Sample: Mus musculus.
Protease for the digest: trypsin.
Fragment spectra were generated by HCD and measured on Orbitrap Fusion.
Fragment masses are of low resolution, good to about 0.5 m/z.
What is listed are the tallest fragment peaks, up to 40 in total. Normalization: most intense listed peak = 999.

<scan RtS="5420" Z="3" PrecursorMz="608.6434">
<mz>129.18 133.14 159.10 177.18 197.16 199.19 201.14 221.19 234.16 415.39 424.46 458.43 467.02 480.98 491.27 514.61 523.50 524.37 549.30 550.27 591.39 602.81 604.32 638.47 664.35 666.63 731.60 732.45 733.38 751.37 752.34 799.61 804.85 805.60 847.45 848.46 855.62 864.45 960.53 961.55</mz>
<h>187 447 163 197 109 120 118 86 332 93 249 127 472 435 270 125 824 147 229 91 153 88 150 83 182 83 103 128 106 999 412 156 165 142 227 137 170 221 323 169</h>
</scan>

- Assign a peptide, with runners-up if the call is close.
  (pyro)-QIEHLKDLISDWESK
Match confidence: 99%
Alternatives: -

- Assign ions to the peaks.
  751.37: y6
480.98: b8++
752.34: y6 iso1
234.16: y2
960.53: b8
491.27: b4
424.46: b7++
549.30: y4
847.45: b7
864.45: y7
129.18: y1-H2O
664.35: y5
961.55: b8 iso1
159.10: immonium W
604.32: b5
848.46: b7 iso1
732.45: b6
197.16: a2
731.60: b12++
415.39: b7-H2O++
550.27: y4 iso1
638.47: b11++

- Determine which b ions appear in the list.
  b4, b5, b6, b7, b8, b11 and b12.

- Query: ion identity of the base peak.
  m/z 751.37 is labelled y6, which refers to the last 6 residues (SDWESK), charge 1+.

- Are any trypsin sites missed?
  It contains 1, located after K6.